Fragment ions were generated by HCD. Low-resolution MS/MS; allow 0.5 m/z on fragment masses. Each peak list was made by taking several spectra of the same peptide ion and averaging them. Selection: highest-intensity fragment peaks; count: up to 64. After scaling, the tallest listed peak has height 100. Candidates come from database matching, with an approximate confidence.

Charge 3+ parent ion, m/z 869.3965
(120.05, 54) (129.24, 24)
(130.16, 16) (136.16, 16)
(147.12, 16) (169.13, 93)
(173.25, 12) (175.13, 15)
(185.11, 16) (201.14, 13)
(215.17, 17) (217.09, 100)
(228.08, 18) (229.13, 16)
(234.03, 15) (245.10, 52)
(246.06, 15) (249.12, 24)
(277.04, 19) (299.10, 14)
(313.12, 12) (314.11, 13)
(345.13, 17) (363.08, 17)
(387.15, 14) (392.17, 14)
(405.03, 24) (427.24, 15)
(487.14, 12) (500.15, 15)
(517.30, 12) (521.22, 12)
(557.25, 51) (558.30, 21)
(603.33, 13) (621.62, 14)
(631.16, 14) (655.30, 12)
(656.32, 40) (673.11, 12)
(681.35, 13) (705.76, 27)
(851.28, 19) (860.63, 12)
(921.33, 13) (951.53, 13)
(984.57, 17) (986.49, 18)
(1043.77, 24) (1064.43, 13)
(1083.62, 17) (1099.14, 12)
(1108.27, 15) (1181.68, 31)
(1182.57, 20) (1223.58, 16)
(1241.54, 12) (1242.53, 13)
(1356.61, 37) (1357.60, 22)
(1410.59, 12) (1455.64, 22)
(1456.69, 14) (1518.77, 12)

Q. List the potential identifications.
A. LMFEDEC[+57.0215]ILVDEQDNVVGHESK
Match confidence: secure
Runners-up: none found

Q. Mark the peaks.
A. 120.05 [F immonium], 147.12 [y1], 217.09 [a2], 234.03 [y2], 245.10 [b2], 345.13 [y3-18], 363.08 [y3], 392.17 [b3], 500.15 [y4], 521.22 [b4], 557.25 [y5], 558.30 [y5 M+1], 621.62 [y11^2], 656.32 [y6], 921.33 [y16^2], 984.57 [y9], 1043.77 [y18^2], 1099.14 [y19-18^2], 1108.27 [y19^2], 1181.68 [y20^2], 1223.58 [y11-18], 1241.54 [y11], 1356.61 [y12], 1357.60 [y12 M+1], 1455.64 [y13], 1456.69 [y13 M+1]

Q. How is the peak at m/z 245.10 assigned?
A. m/z 245.10 is labelled b2, which refers to the first 2 residues (LM), charge 1+.